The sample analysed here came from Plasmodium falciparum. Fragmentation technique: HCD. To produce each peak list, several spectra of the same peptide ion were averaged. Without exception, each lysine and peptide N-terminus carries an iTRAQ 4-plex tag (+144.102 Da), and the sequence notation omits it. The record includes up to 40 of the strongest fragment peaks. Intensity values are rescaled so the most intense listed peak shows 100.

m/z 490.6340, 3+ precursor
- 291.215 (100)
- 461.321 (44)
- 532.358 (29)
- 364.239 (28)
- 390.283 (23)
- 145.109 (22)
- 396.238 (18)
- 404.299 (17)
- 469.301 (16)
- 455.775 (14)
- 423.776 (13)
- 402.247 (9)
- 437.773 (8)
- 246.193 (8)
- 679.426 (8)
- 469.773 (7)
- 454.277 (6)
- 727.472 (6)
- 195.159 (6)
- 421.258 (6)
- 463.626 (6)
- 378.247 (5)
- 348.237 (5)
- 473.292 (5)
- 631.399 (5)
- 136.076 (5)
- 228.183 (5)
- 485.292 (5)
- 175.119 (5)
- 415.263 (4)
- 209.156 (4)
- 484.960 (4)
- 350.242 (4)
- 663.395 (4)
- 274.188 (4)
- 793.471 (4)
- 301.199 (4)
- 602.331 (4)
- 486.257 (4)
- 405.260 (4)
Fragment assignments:
- y1, 291.215
- y3, 461.321
- y4, 532.358
- intact tag, 145.109
- b4 2+, 396.238
- y2, 404.299
- precursor-CH4SO 3+, 469.301
- y5, 679.426
- b5 2+, 469.773
- b4-CH4SO, 727.472
- precursor-NH3 3+ iso1, 485.292
- b1 2+, 209.156
- precursor-NH3 3+, 484.960
- y1-NH3, 274.188
- y6, 793.471
Top candidate: KM(ox)LNFAGIK
ID confidence: confident
Modifications: oxidation on M2
Chemical formula: C59[13C]9H116N15[15N]3O15S
Monoisotopic mass: 1468.8801 Da
Explained intensity: 60%
Cleavages seen: 7 of 8
Order not fixed by the main ion series: M2-L3